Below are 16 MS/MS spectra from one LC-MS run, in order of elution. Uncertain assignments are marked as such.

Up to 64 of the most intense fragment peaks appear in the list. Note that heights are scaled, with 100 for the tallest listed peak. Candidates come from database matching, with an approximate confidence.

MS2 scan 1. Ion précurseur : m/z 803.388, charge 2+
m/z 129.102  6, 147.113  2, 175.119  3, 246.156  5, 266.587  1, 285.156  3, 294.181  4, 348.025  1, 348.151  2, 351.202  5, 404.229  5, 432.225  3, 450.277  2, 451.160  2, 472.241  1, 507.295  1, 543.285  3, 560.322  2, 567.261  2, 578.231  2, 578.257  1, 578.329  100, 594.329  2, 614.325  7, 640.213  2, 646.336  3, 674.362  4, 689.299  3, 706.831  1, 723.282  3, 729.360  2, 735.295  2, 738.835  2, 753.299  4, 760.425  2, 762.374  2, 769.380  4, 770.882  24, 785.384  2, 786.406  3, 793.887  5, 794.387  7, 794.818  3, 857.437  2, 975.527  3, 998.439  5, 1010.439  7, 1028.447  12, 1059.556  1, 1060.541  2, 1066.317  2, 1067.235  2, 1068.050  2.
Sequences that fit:
1. KVEDM(+15.99)EKDAPAEAR picked at isotope +1 90%
Theoretical neutral mass: 1603.7512 Da
Share of listed intensity explained: 23%
Protein: Translation initiation factor IF-2, chloroplastic (AXG93_2189s1110, A0A176WQT9)
Measured neutral mass: 1604.761 Da (M+1 peak)
Labelled peaks:
precursor-CH4SO++: 770.882
y(6): 614.325
precursor-H2O++ M+1: 794.387
y(2): 246.156
precursor-H2O++: 793.887
y(1): 175.119
y(5): 543.285
y(12)++: 689.299
y(8): 857.437
y(7): 729.360
y(13)++: 738.835
y(10)++: 567.261
b(13)-H2O++: 706.831
b(4): 472.241

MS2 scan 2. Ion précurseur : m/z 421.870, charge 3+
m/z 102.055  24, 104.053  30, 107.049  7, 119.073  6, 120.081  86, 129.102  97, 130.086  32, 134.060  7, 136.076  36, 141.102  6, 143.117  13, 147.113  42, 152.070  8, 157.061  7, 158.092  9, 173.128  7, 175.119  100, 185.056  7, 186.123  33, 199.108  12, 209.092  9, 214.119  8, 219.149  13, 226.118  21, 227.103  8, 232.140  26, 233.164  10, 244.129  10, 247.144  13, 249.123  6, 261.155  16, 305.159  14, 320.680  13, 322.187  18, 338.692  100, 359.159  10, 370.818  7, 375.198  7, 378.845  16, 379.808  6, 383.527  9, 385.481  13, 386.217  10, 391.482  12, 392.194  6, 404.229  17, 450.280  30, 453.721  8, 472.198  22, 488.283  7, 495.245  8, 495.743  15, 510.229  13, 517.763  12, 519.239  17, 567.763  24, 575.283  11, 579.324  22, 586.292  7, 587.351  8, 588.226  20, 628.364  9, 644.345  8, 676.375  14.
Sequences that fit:
1. NN(+0.98)KDDPEKFR 75%
2. N(+0.98)NKDDPEKFR 20%
Measured neutral mass: 1262.588 Da
Labelled peaks (top candidate):
y(5)++: 338.692
y(1): 175.119
immonium F: 120.081
y(3): 450.280
immonium E: 102.055
y(4): 579.324
b(5): 588.226
y(2): 322.187
y(2)-NH3: 305.159
y(5): 676.375
y(8)++: 517.763
y(9)++: 575.283
int(N(+0.98)KD): 359.159
y(1)-NH3: 158.092
y(7)++: 453.721

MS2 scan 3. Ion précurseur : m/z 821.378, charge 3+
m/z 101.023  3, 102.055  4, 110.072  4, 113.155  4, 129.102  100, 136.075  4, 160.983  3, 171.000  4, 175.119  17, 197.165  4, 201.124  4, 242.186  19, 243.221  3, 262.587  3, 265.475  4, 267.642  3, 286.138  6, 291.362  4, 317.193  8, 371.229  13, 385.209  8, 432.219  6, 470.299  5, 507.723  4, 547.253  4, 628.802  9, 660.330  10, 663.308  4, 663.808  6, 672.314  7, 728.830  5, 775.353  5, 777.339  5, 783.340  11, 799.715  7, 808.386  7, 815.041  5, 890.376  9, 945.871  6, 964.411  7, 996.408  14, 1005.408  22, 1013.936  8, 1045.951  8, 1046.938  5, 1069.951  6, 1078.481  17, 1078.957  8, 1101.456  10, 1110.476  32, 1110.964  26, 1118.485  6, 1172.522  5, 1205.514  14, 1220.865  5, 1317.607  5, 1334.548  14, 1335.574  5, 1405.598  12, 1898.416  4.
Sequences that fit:
1. IKEVTM(+15.99)NSHAESLDDDLDDAAR picked at isotope +1 95%
Theoretical neutral mass: 2460.1075 Da
Share of listed intensity explained: 49%
Protein: RNA cytidine acetyltransferase (AXG93_4324s1040, A0A176VZV0)
Measured neutral mass: 2461.112 Da (M+1 peak)
Labelled peaks:
y(20)++: 1110.476
y(9): 1005.408
b(2): 242.186
y(1): 175.119
y(11): 1205.514
y(12): 1334.548
y(18)++: 996.408
b(3): 371.229
y(13): 1405.598
y(6): 660.330
y(10)-NH3: 1101.456
b(11)++: 628.802
y(8): 890.376
y(3): 317.193
y(19)++: 1045.951
y(18)-CH4SO++: 964.411
b(12)++: 672.314
b(12)-NH3++: 663.808
y(4): 432.219
y(10): 1118.485
precursor-H2O+++: 815.041
y(7): 775.353
b(4): 470.299
b(12)-H2O++: 663.308
y(5): 547.253
int(VT): 201.124
immonium E: 102.055
immonium H: 110.072

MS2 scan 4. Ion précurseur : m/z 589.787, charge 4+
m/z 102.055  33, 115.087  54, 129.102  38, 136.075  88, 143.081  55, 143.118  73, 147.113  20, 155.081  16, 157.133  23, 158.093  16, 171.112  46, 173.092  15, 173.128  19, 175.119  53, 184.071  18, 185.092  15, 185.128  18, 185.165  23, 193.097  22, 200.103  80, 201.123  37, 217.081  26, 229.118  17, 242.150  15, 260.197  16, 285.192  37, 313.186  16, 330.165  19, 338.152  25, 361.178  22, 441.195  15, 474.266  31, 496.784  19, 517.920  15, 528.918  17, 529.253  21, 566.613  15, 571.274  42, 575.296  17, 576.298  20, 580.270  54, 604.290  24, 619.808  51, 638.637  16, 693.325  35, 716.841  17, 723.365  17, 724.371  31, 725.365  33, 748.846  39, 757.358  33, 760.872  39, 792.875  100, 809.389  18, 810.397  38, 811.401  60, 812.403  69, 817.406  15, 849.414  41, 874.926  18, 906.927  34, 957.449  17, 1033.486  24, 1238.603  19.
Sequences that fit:
1. AAGLETDLAQM(+15.99)PHGDKTEIGER picked at isotope +1 99%
Theoretical neutral mass: 2354.1172 Da
Share of listed intensity explained: 48%
Measured neutral mass: 2355.119 Da (M+1 peak)
Labelled peaks:
y(14)++: 792.875
b(3): 200.103
b(2): 143.081
a(2): 115.087
y(1): 175.119
y(11)++: 619.808
y(10)++: 571.274
y(15)++: 849.414
y(14)-CH4SO++: 760.872
y(13)-NH3++: 748.846
a(4): 285.192
y(12)++: 693.325
y(16)++: 906.927
immonium E: 102.055
y(13)++: 757.358
y(4): 474.266
y(3): 361.178
y(14)+++ M+1: 529.253
int(TDL): 330.165
y(11): 1238.603
y(16)-CH4SO++: 874.926
y(17)++: 957.449
y(14)+++: 528.918
b(4): 313.186
y(1)-NH3: 158.093
y(17)+++: 638.637
y(15)+++: 566.613
int(AGL): 242.150

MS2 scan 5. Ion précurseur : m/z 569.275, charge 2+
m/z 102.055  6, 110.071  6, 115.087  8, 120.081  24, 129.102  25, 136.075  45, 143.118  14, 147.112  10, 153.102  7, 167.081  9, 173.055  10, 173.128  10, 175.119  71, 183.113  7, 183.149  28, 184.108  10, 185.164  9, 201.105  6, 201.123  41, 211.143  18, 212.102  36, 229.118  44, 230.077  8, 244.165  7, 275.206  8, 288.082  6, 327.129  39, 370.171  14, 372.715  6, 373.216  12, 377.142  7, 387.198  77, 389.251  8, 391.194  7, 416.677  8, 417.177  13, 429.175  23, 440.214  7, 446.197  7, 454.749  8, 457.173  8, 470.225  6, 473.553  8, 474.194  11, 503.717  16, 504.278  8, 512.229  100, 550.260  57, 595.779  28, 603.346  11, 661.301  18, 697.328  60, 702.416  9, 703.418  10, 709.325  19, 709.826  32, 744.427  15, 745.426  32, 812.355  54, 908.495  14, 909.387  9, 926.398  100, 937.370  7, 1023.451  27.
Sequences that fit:
1. LPNDFYPDR picked at isotope +1 99%
Theoretical neutral mass: 1135.5298 Da
Share of listed intensity explained: 59%
Protein: Mitochondrial Rho GTPase (AXG93_4530s1130, A0A176VVL6)
Measured neutral mass: 1136.535 Da (M+1 peak)
Labelled peaks:
y(8)++: 512.229
y(7): 926.398
y(3): 387.198
y(1): 175.119
y(5): 697.328
y(4): 550.260
y(6): 812.355
immonium Y: 136.075
int(PND): 327.129
int(PN): 212.102
a(2): 183.149
y(8): 1023.451
immonium F: 120.081
b(2): 211.143
y(8)-NH3++: 503.717
y(3)-NH3: 370.171
int(PNDF): 474.194
int(PN-CO): 184.108
int(ND): 230.077
int(NDF): 377.142
b(4): 440.214

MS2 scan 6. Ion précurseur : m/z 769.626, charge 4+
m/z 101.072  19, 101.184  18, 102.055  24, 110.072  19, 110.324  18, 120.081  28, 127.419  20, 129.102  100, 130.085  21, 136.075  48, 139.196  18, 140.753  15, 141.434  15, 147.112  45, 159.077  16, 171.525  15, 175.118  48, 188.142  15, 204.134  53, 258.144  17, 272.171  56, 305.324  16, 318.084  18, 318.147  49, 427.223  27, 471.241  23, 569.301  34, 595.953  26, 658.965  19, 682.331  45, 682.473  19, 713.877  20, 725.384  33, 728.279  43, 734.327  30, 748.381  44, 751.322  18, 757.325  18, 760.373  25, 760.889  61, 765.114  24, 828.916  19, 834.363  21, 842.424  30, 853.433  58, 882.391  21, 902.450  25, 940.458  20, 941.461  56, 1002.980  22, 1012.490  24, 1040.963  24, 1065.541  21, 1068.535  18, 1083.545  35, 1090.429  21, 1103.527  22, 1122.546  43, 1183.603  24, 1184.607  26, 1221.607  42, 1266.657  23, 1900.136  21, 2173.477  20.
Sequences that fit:
1. KPELSTADVELKDETM(+15.99)TSAASEGVHIDGK picked at isotope +1 99%
Theoretical neutral mass: 3073.4761 Da
Share of listed intensity explained: 38%
Protein: Uncharacterized protein (AXG93_1860s1300, A0A176VEQ8)
Measured neutral mass: 3074.475 Da (M+1 peak)
Labelled peaks:
y(1)-H2O: 129.102
y(9): 941.461
y(2): 204.134
y(1): 147.112
y(11): 1083.545
y(5): 569.301
y(7): 725.384
b(8): 842.424
b(11) M+1: 1184.607
b(16)++: 902.450
b(11): 1183.603
precursor-NH3++++: 765.114
immonium E: 102.055
y(10): 1012.490
y(9)++: 471.241
y(19)++: 1002.980
y(1)-NH3: 130.085
y(11)-H2O: 1065.541
y(17)++: 882.391
b(13)++: 713.877
immonium H: 110.072
b(15)++: 828.916

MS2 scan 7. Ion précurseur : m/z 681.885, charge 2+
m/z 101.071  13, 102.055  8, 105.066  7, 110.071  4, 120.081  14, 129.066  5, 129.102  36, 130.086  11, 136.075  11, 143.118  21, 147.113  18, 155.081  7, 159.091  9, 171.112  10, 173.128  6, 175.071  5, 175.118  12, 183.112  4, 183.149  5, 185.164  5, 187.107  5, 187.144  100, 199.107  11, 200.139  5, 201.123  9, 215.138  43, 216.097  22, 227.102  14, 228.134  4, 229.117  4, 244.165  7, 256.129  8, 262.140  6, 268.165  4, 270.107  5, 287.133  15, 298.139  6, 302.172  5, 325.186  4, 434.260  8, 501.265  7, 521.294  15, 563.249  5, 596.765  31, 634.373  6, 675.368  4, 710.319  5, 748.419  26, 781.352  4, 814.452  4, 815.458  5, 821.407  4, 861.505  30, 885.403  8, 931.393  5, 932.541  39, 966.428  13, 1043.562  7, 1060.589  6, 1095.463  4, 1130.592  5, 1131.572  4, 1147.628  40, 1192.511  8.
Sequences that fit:
1. TLSQAINLSSSIK picked at isotope +1 99%
Theoretical neutral mass: 1360.7562 Da
Share of listed intensity explained: 62%
Protein: Uncharacterized protein (AXG93_977s1220, A0A176WEH4)
Measured neutral mass: 1361.755 Da (M+1 peak)
Labelled peaks:
a(2): 187.144
b(2): 215.138
y(11): 1147.628
y(9): 932.541
y(1)-H2O: 129.102
y(8): 861.505
y(7): 748.419
int(SQ): 216.097
y(1): 147.113
y(5): 521.294
int(SQA): 287.133
immonium Q: 101.071
y(1)-NH3: 130.086
int(LS): 201.123
y(4): 434.260
b(5): 501.265
y(10)-NH3: 1043.562
y(6): 634.373
y(10): 1060.589
int(LS-CO): 173.128
b(3): 302.172
y(11)-NH3: 1130.592
int(IN-CO): 200.139
int(SS): 175.071
int(IN): 228.134
int(LS-H2O): 183.112

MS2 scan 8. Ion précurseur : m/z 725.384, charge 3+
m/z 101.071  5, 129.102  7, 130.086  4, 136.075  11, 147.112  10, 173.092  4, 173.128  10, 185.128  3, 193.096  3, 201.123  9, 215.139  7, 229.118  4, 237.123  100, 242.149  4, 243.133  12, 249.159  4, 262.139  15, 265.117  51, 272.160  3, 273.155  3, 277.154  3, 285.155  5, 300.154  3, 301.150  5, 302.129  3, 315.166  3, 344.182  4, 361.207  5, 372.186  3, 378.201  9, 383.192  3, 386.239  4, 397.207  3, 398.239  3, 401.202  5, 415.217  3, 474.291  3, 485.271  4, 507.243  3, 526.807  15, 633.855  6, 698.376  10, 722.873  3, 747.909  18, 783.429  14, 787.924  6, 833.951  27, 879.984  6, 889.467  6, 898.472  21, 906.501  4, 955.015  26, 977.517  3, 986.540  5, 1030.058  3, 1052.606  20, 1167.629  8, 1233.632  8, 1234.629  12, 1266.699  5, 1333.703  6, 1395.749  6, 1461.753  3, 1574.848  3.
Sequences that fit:
1. TYLETAVEVDPERPVLVDK picked at isotope +1 99%
Theoretical neutral mass: 2172.1314 Da
Share of listed intensity explained: 79%
Measured neutral mass: 2173.130 Da (M+1 peak)
Labelled peaks:
a(2): 237.123
b(2): 265.117
y(15)++: 833.951
y(17)++: 955.015
y(16)++: 898.472
y(9): 1052.606
y(13)++: 747.909
y(2): 262.139
y(9)++: 526.807
y(14)++: 783.429
int(LE): 243.133
immonium Y: 136.075
y(12)++: 698.376
y(1): 147.112
int(VE-CO): 201.123
b(3): 378.201
y(10): 1167.629
y(1)-H2O: 129.102
int(LE-CO): 215.139
y(12): 1395.749
y(16)-H2O++: 889.467
y(11)++: 633.855
y(3): 361.207
int(ETAV): 401.202
y(11): 1266.699
y(3)-NH3: 344.182
y(1)-NH3: 130.086
int(YL-CO): 249.159
int(VE): 229.118
int(TA): 173.092
y(4): 474.291
int(LETA): 415.217
int(YL): 277.154
int(TAV): 272.160
b(4): 507.243
int(AVE): 300.154

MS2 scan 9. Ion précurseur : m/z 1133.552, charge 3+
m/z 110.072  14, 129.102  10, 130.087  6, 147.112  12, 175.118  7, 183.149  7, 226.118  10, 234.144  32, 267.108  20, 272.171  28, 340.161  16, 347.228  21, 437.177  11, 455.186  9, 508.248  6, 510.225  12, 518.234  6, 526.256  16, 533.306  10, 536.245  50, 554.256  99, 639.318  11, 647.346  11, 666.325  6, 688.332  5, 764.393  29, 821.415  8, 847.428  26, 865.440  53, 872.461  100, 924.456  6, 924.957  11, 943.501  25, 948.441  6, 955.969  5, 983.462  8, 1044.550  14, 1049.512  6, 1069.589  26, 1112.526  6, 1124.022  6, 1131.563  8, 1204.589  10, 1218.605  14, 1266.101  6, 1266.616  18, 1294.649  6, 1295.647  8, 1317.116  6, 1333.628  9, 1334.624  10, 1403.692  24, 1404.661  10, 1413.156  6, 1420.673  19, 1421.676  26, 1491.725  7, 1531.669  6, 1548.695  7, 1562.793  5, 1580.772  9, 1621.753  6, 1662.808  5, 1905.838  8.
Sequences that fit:
1. HESTVPITPQNSTVENLQSDSSTAPQNWISK picked at isotope +3 95%
Theoretical neutral mass: 3394.6277 Da
Share of listed intensity explained: 71%
Measured neutral mass: 3397.634 Da (M+3 peak)
Labelled peaks:
y(7): 872.461
b(5): 554.256
b(8): 865.440
b(5)-H2O: 536.245
y(2): 234.144
b(7): 764.393
b(8)-H2O: 847.428
y(26)++: 1421.676
y(8): 943.501
y(3): 347.228
b(2): 267.108
y(13): 1420.673
int(PQN): 340.161
y(11): 1218.605
y(9): 1044.550
immonium H: 110.072
y(1): 147.112
b(17)++ M+1: 924.957
y(5): 647.346
b(4)-H2O: 437.177
y(12) M+1: 1334.624
int(PQ): 226.118
y(1)-H2O: 129.102
y(4): 533.306
b(11): 1204.589
y(12): 1333.628
b(4): 455.186
y(10): 1131.563
b(14): 1491.725
y(1)-NH3: 130.087
b(21)-H2O++: 1124.022
b(17)++: 924.456
y(23)++: 1266.101
b(13)-NH3++: 688.332

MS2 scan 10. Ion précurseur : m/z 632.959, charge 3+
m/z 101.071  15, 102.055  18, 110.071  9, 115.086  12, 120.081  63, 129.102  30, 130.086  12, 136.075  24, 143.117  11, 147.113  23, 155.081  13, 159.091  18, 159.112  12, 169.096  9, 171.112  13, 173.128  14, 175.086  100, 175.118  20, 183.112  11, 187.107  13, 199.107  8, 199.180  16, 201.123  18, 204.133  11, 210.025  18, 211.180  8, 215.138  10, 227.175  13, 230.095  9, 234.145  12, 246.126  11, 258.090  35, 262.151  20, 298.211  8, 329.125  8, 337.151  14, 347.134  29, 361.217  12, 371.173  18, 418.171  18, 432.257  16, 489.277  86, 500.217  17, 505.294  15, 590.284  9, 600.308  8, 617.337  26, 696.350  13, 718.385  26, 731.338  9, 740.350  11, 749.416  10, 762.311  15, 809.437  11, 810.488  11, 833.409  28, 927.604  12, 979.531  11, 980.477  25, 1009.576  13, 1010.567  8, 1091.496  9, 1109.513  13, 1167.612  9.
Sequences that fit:
1. SGW(+15.99)APC(+57.02)IEFDTQGAVSR 70%
2. anything else 30%
Measured neutral mass: 1895.855 Da
Labelled peaks:
y(5): 489.277
immonium F: 120.081
b(3): 347.134
y(8): 833.409
y(7): 718.385
y(6): 617.337
y(9): 980.477
y(2): 262.151
y(1): 175.118
immonium E: 102.055
b(4): 418.171
immonium W: 159.091
int(W(+15.99)AP): 371.173
int(PC(+57.02)IE): 500.217
y(4): 432.257
immonium Q: 101.071
int(PC(+57.02)IEFD): 762.311
y(10): 1109.513
y(3): 361.217
y(13)++: 740.350
y(13)-H2O++: 731.338
y(6)-NH3: 600.308
b(3)-H2O: 329.125

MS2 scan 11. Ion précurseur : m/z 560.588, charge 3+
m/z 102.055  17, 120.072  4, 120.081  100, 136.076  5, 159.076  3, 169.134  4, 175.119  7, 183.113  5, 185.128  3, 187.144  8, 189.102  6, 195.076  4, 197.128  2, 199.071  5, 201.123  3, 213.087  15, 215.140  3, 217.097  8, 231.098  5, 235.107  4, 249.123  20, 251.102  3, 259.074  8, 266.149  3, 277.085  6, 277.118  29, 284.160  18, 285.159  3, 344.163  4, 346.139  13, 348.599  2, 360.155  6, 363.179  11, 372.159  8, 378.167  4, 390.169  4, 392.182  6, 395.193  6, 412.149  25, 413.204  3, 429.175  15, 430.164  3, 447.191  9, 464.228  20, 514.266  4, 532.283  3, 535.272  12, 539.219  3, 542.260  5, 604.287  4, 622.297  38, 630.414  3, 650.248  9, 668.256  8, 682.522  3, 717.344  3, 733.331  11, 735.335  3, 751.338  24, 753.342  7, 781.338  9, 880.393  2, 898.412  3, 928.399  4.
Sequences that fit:
1. EM(+15.99)IYDLFESATGMR picked at isotope +1 99%
Theoretical neutral mass: 1677.7378 Da
Share of listed intensity explained: 65%
Measured neutral mass: 1678.742 Da (M+1 peak)
Labelled peaks:
immonium F: 120.081
y(6): 622.297
int(FE): 277.118
y(7): 751.338
y(4): 464.228
int(FE-CO): 249.123
a(1): 102.055
b(2)-CH4SO: 213.087
y(5): 535.272
y(3): 363.179
y(7)-H2O: 733.331
b(5)-H2O: 650.248
b(6): 781.338
b(3)-H2O: 372.159
b(5): 668.256
b(2)-H2O: 259.074
y(1): 175.119
b(2): 277.085
int(IYD): 392.182
immonium Y: 136.076
b(7): 928.399
y(6)-H2O: 604.287
b(3): 390.169
y(8): 898.412
int(M(+15.99)IYD): 539.219
b(6)-CH4SO: 717.344
int(SA): 159.076
y(8)-H2O: 880.393

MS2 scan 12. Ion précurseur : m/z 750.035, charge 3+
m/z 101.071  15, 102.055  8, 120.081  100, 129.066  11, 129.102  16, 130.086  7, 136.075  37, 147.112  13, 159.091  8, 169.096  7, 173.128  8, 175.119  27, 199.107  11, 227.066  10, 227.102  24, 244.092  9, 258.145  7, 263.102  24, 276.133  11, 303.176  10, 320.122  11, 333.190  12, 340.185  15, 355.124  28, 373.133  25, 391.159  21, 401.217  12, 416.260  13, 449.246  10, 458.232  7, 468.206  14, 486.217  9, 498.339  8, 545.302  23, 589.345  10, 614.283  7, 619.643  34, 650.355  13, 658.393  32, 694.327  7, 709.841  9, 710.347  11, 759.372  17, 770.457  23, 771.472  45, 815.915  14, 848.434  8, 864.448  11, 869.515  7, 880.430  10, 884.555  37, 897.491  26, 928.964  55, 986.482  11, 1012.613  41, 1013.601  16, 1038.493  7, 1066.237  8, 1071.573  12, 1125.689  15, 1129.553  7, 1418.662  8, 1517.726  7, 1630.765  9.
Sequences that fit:
1. AGFDPELVDDEEEVLKQWK picked at isotope +1 99%
Theoretical neutral mass: 2246.0743 Da
Share of listed intensity explained: 37%
Protein: Protein TIC 100 (AXG93_4273s1270, A0A176VGH9)
Measured neutral mass: 2247.083 Da (M+1 peak)
Labelled peaks:
immonium F: 120.081
y(15)++: 928.964
b(4): 391.159
y(12)++: 759.372
y(1)-H2O: 129.102
a(2): 101.071
int(PEL): 340.185
y(13)++: 815.915
y(1): 147.112
y(2): 333.190
b(2): 129.066
y(16)++: 986.482
b(3): 276.133
int(GFD): 320.122
y(11)++ M+1: 710.347
y(4): 589.345
y(14)++: 880.430
y(11)++: 709.841
y(11): 1418.662
immonium E: 102.055
immonium W: 159.091
y(12): 1517.726
y(1)-NH3: 130.086

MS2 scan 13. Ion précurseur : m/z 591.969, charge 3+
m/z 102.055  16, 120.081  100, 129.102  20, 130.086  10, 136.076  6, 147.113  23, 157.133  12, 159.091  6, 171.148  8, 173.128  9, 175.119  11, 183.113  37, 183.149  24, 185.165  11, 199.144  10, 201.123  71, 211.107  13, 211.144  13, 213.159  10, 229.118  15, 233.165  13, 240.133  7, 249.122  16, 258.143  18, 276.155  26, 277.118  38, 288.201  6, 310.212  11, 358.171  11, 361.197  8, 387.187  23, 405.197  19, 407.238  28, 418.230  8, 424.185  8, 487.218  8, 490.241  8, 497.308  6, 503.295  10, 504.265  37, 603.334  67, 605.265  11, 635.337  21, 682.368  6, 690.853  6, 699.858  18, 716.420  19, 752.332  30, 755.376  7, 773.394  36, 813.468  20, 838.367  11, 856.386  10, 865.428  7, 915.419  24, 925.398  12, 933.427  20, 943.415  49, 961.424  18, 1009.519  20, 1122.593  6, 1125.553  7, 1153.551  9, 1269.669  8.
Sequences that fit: not identified
Measured neutral mass: 1772.885 Da

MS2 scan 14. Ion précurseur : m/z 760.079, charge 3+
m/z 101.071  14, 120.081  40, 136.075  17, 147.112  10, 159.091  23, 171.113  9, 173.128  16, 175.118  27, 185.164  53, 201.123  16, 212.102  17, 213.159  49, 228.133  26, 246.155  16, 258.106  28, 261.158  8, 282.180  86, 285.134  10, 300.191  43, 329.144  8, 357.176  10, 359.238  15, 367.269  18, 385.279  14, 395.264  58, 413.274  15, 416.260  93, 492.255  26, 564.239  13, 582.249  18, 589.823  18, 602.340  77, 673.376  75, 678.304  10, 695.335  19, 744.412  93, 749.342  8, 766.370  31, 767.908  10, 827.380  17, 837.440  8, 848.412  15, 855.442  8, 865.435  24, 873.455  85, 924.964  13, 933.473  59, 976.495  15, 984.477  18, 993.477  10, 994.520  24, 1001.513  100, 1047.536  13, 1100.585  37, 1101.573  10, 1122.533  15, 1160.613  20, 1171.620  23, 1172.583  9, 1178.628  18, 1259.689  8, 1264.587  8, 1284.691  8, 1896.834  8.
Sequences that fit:
1. VISIPNGPSELAVQEAAWGLAR 99%
Theoretical neutral mass: 2277.2117 Da
Share of listed intensity explained: 78%
Protein: Fructose-bisphosphate aldolase (AXG93_4542s1060, A0A176W271)
Measured neutral mass: 2277.215 Da
Termini: one end was not made by the enzyme
Labelled peaks:
y(9): 1001.513
y(4): 416.260
y(7): 744.412
b(3)-H2O: 282.180
y(8): 873.455
y(5): 602.340
y(6): 673.376
y(18)++: 933.473
b(4)-H2O: 395.264
a(2): 185.164
b(2): 213.159
b(3): 300.191
y(10): 1100.585
int(QE): 258.106
y(1): 175.118
y(9)-H2O++: 492.255
int(VQ): 228.133
b(10): 994.520
immonium W: 159.091
y(11): 1171.620
y(9)-NH3: 984.477
b(12): 1178.628
int(PNGPSE): 582.249
int(PN): 212.102
y(2): 246.155
int(IS-CO): 173.128
int(IS): 201.123
b(4): 413.274
y(3): 359.238
immonium Q: 101.071
a(4): 385.279
y(18)-NH3++: 924.964
int(VQE): 357.176
int(AV): 171.113
b(13)-H2O: 1259.689
y(8)-H2O: 855.442
y(12): 1284.691
int(QEA): 329.144

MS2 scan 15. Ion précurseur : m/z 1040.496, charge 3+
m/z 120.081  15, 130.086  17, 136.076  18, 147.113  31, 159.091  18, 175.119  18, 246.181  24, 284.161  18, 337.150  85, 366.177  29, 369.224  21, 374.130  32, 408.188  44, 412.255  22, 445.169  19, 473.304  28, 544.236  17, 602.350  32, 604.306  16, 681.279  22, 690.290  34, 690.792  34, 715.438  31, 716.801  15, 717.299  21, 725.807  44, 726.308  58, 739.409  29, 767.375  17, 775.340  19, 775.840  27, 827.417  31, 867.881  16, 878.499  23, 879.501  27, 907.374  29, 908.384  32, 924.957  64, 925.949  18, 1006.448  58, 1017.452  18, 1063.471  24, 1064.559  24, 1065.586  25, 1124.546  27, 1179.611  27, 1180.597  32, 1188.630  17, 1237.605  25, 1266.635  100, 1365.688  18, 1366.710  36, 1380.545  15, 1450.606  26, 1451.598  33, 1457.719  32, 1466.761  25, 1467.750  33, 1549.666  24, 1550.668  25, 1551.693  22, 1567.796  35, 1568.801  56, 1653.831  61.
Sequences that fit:
1. DLHPEEGEVGSGGDAVTTVSDWYIENIVK picked at isotope +3 99%
Theoretical neutral mass: 3115.4622 Da
Share of listed intensity explained: 56%
Protein: Uncharacterized protein (Mp_4g05140, A0AAF6B6J3)
Measured neutral mass: 3118.466 Da (M+3 peak)
Labelled peaks:
y(10): 1266.635
b(9): 1006.448
b(15)++ M+1: 726.308
y(13) M+1: 1568.801
b(15)++: 725.807
y(13): 1567.796
b(14)++ M+1: 690.792
b(14)++: 690.290
b(15) M+1: 1451.598
y(5): 602.350
b(8) M+1: 908.384
y(6): 715.438
y(1): 147.113
b(3): 366.177
b(8): 907.374
y(4): 473.304
b(16)++ M+1: 775.840
y(7) M+1: 879.501
y(9): 1179.611
b(15): 1450.606
y(12): 1466.761
b(16) M+1: 1550.668
y(2): 246.181
b(16): 1549.666
b(10): 1063.471
y(7): 878.499
b(14)-H2O++: 681.279
b(15)-H2O++ M+1: 717.299
b(16)++: 775.340
immonium Y: 136.076
y(11): 1365.688
immonium W: 159.091
y(1)-NH3: 130.086
b(15)-H2O++: 716.801

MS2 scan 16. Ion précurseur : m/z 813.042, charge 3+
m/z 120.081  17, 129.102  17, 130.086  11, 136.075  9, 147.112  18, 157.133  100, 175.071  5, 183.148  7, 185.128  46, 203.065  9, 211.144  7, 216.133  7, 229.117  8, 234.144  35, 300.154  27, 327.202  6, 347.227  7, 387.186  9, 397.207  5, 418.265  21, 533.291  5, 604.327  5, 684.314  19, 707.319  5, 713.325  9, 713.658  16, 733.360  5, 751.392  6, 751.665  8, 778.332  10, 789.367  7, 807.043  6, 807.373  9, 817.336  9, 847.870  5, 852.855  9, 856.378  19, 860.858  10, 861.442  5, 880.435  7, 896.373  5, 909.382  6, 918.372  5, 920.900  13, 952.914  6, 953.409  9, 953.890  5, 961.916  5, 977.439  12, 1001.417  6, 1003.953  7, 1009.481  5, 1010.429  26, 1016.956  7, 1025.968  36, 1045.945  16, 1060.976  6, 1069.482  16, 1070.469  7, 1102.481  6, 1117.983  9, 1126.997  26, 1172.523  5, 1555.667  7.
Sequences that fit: unidentified
Measured neutral mass: 2436.104 Da

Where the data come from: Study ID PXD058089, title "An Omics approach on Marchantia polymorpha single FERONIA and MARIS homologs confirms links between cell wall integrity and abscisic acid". Source organism: Marchantia polymorpha. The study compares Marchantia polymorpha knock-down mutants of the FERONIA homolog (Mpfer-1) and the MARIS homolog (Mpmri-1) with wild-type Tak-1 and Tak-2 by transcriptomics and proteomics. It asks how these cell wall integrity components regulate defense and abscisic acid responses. Sample details: run type: fraction series; material: thallus with rhizoids; pooled conditions: Tak-1, Tak-2, Mpfer-1, Mpmri-1; extract: strong cation exchange fractionation; fraction: SCX fraction 7. Proteins were cut into peptides with trypsin. Instrument: Q Exactive Plus; fragmentation: HCD.